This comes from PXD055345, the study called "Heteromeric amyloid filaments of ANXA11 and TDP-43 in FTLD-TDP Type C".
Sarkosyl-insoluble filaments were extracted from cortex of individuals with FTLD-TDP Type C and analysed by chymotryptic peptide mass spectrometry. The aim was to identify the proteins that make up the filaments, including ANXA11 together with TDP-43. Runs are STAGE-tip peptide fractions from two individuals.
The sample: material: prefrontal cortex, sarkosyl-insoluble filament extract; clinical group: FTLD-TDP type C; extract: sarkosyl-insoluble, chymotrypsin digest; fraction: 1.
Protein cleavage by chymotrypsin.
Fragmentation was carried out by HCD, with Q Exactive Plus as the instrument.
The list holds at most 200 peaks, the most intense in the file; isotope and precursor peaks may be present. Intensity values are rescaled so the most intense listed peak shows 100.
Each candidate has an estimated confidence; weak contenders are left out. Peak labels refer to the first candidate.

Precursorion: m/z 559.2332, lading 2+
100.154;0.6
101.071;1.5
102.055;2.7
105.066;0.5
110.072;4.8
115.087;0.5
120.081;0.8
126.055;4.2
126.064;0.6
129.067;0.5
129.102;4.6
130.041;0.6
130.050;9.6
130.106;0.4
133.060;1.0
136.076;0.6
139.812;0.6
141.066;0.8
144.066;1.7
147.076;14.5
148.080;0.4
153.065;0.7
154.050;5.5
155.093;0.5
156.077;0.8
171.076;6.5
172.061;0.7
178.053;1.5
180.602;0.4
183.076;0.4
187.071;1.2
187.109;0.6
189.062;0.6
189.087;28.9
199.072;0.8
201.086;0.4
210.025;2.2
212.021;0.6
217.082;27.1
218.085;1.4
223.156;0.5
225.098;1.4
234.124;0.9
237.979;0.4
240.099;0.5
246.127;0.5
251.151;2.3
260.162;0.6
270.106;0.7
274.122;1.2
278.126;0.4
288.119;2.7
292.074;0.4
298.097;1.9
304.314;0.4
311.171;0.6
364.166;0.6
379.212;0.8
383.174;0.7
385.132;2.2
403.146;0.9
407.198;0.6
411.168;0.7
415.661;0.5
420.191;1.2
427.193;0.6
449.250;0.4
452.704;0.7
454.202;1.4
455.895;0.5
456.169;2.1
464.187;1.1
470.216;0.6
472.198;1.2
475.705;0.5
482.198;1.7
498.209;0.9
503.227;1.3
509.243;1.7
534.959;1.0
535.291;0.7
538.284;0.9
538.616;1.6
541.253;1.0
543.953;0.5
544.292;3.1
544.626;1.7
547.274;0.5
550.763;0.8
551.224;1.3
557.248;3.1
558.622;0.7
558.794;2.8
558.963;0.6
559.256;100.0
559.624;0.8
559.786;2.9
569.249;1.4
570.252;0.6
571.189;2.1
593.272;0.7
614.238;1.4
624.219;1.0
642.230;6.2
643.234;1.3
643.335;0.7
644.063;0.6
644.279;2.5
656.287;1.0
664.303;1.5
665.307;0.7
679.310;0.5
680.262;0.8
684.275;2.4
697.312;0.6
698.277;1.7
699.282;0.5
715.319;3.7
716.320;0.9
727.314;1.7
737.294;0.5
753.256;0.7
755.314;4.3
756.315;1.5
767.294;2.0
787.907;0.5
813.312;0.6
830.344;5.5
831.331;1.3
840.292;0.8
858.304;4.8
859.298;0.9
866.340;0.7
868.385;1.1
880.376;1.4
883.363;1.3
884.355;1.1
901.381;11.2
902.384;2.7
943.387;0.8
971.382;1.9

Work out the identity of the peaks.
101.071 = imm. Q | 102.055 = imm. E | 110.072 = imm. H | 129.067 = y1-H2O | 130.050 = y1-NH3 | 147.076 = y1 | 148.080 = y1+i | 183.076 = internal EA-H2O | 187.071 = internal AD | 189.087 = a2 | 199.072 = b2-H2O | 201.086 = internal EA | 217.082 = b2 | 218.085 = b2+i | 225.098 = internal SH | 246.127 = internal C[+57.0215]I-CO | 260.162 = y2 | 270.106 = b3-H2O | 274.122 = internal C[+57.0215]I | 288.119 = b3 | 298.097 = internal HC[+57.0215] | 385.132 = b4-H2O | 403.146 = b4 | 420.191 = y3 | 456.169 = b5-H2O | 498.209 = internal SHC[+57.0215]I | 557.248 = y4 | 644.279 = y5 | 680.262 = b7-H2O | 697.312 = y6-H2O | 698.277 = b7 | 699.282 = b7+i | 715.319 = y6 | 716.320 = y6+i | 813.312 = y7-NH3 | 830.344 = y7 | 840.292 = b8-H2O | 858.304 = b8 | 884.355 = y8-NH3 | 901.381 = y8 | 902.384 = y8+i | 943.387 = a9 | 971.382 = b9

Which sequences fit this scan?
SEADASHC[+57.0215]IQ
Assignment confidence: near certain

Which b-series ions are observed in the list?
b2, b3, b4, b7, b8 and b9.